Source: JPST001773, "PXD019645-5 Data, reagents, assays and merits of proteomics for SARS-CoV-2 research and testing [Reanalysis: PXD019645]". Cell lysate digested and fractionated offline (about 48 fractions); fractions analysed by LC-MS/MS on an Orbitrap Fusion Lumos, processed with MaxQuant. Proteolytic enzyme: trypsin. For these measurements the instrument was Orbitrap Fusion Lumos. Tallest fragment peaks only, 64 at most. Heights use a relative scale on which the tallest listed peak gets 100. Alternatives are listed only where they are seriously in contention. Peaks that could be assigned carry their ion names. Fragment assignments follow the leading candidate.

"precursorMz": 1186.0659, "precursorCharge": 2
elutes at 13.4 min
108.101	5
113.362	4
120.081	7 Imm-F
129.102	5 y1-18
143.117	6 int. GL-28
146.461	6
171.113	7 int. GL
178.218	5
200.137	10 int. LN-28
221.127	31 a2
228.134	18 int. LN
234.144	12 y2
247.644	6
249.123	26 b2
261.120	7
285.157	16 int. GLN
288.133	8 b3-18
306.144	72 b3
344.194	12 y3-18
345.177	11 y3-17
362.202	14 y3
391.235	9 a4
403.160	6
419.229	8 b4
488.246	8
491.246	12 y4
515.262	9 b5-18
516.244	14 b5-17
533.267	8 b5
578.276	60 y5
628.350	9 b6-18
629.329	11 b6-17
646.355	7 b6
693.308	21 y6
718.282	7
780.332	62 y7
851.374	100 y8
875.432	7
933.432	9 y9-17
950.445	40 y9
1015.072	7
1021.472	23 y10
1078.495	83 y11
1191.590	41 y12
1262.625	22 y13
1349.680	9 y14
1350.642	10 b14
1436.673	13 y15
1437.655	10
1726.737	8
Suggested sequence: TFGLNLSSDSSALGAVASDSEQSK
Chance of being right: 99%
Intensity explained: 91% | Residues the ladder does not order: T1-F2, S7-D9, S23-K24